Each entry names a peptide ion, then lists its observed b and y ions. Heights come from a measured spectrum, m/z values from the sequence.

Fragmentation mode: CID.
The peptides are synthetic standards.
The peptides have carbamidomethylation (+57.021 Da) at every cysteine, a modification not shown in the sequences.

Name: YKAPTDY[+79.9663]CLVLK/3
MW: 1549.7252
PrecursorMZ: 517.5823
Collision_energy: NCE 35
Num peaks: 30
147.113 4 y1
260.197 32 y2
281.155 1 b5^2
292.166 36 b2
316.694 7 y5^2
338.669 18 b6^2
359.265 37 y3
363.203 9 b3
438.208 11 y6^2
460.255 15 b4
472.349 30 y4
495.722 27 y7^2
540.199 7 b8^2
546.246 12 y8^2
561.303 8 b5
594.772 24 y9^2
596.741 11 b9^2
630.291 100 y10^2
632.380 35 y5
646.275 16 b10^2
676.330 10 b6
694.338 58 y11^2
702.817 9 b11^2
875.410 18 y6
919.360 5 b7
990.437 5 y7
1079.390 2 b8
1091.484 1 y8
1192.474 3 b9
1291.543 2 b10

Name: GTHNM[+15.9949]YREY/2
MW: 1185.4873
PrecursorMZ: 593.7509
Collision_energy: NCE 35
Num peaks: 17
182.081 1 y1
205.593 1 b4^2
296.135 7 b3
410.178 5 b4
438.693 7 b7^2
446.187 2 y6^2
467.225 7 y3
503.214 41 b8^2
514.716 100 y7^2
557.214 7 b5
565.240 5 y8^2
630.288 11 y4
720.277 3 b6
777.324 11 y5
876.378 4 b7
891.367 30 y6
1028.425 2 y7

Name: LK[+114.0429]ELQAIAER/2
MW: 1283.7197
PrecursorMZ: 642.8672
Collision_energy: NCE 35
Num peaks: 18
304.162 7 y2
356.229 17 b2
375.199 43 y3
455.771 1 b7^2
485.272 22 b3
488.283 16 y4
555.811 1 b9^2
559.320 31 y5
586.325 37 y9^2
598.356 20 b4
687.378 31 y6
726.414 13 b5
797.452 9 b6
800.462 38 y7
910.536 31 b7
929.505 100 y8
981.573 9 b8
1110.615 7 b9

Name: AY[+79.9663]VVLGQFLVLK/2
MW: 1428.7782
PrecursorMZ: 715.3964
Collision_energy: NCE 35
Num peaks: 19
260.197 9 y2
315.074 14 b2
359.265 11 y3
414.142 27 b3
472.349 10 y4
513.211 36 b4
619.418 12 y5
626.295 55 b5
683.316 6 b6
747.476 8 y6
804.498 100 y7
811.375 7 b7
917.582 52 y8
958.443 10 b8
1016.650 21 y9
1071.527 16 b9
1115.719 11 y10
1170.596 27 b10
1283.680 17 b11

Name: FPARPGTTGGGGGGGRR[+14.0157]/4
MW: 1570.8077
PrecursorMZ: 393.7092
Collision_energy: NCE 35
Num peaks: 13
245.128 3 b2
282.483 1 y10^3
316.166 2 b3
344.186 2 y8^2
364.198 1 b7^2
372.697 8 y9^2
414.722 2 b8^2
419.557 2 y14^3
423.220 2 y10^2
443.233 69 b9^2
472.267 1 b4
475.587 100 y16^3
550.781 2 y13^2

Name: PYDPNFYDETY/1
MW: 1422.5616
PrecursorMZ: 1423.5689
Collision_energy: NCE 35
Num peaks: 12
473.203 2 b4
587.246 8 b5
734.314 31 b6
837.330 3 y6
897.378 43 b7
951.373 2 y7
1012.405 75 b8
1048.426 100 y8
1141.447 49 b9
1163.453 20 y9
1242.495 69 b10
1326.516 2 y10

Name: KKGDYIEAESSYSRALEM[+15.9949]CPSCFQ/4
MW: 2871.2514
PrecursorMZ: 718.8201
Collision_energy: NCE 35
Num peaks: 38
294.145 10 y2
453.240 1 b8^2
454.175 3 y3
517.761 4 b9^2
538.930 2 b14^3
561.277 4 b10^2
562.609 3 b15^3
592.309 2 b5
600.304 2 b16^3
604.793 6 b11^2
638.260 10 y5
643.318 6 b17^3
686.325 12 b12^2
692.330 13 b18^3
705.393 13 b6
707.799 6 y11^2
729.841 1 b13^2
745.673 8 b19^3
751.315 3 y12^2
798.291 2 y6
807.035 23 b21^3
807.892 9 b14^2
832.847 2 y13^2
834.436 3 b7
843.410 6 b15^2
860.379 63 b22^3
876.363 4 y14^2
899.952 21 b16^2
905.473 2 b8
909.401 100 b23^3
915.393 3 y23^3
919.879 4 y15^2
945.326 2 y7
964.473 9 b17^2
1019.919 1 y17^2
1037.991 4 b18^2
1074.369 3 y8
1118.006 5 b19^2

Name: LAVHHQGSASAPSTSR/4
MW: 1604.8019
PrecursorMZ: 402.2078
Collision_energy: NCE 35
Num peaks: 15
185.128 7 b2
262.151 2 y2
274.145 33 y5^2
343.690 7 b6^2
363.199 2 y3
386.200 5 b12^3
388.698 7 y8^2
415.717 7 b8^2
450.231 5 y4
451.236 12 b9^2
460.725 40 y10^2
494.752 30 b10^2
530.270 100 b11^2
547.283 2 y5
558.315 5 b5

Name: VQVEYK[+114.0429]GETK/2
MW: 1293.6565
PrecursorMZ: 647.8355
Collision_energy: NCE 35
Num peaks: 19
228.134 29 b2
248.160 8 y2
327.203 12 b3
377.203 1 y3
420.217 1 y6^2
434.225 26 y4
456.245 7 b4
534.272 16 y8^2
574.783 2 b9^2
598.301 11 y9^2
619.309 42 b5
676.362 17 y5
839.426 32 y6
861.446 15 b6
918.468 3 b7
968.468 50 y7
1047.510 11 b8
1067.537 100 y8
1148.558 5 b9

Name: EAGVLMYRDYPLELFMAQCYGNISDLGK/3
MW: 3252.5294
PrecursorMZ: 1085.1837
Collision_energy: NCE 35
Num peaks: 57
317.218 5 y3
432.245 18 y4
470.261 2 b5
519.277 43 y5
563.763 1 y10^2
599.782 3 b10^2
601.301 1 b6
627.793 3 y11^2
632.361 11 y6
648.308 1 b11^2
663.311 3 y12^2
704.850 2 b12^2
728.832 3 y13^2
746.404 24 y7
764.365 1 b7
769.371 5 b13^2
802.366 8 y14^2
803.426 57 y8
825.913 8 b14^2
858.908 2 y15^2
899.448 29 b15^2
920.466 6 b8
923.429 5 y16^2
964.968 12 b16^2
966.489 41 y9
979.971 4 y17^2
1000.486 35 b17^2
1028.498 13 y18^2
1035.493 7 b9
1064.516 33 b18^2
1126.520 40 y10
1144.531 39 b19^2
1167.543 2 y20^2
1198.556 20 b10
1226.063 31 b20^2
1245.593 6 y21^2
1254.578 58 y11
1295.609 3 b11
1311.595 22 b22^2
1325.615 26 y12
1327.125 23 y22^2
1368.137 92 b23^2
1392.645 8 y23^2
1408.693 6 b12
1411.653 37 b24^2
1449.187 6 y24^2
1456.656 16 y13
1469.166 31 b25^2
1525.708 79 b26^2
1527.232 100 y26^2
1537.736 6 b13
1562.751 1 y27^2
1603.724 4 y14
1650.820 6 b14
1716.808 2 y15
1797.888 5 b15
1928.928 5 b16

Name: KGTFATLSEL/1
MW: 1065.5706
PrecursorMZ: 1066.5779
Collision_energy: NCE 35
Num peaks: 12
348.177 1 y3
434.240 3 b4
461.261 1 y4
505.277 18 b5
562.308 3 y5
606.325 15 b6
719.409 75 b7
780.414 4 y7
806.441 36 b8
881.461 3 y8
935.483 100 b9
938.483 4 y9

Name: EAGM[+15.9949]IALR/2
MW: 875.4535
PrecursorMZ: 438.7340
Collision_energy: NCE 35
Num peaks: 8
175.119 50 y1
201.087 20 b2
288.203 60 y2
338.694 30 y6^2
359.240 100 y3
374.213 10 y7^2
472.324 100 y4
676.381 10 y6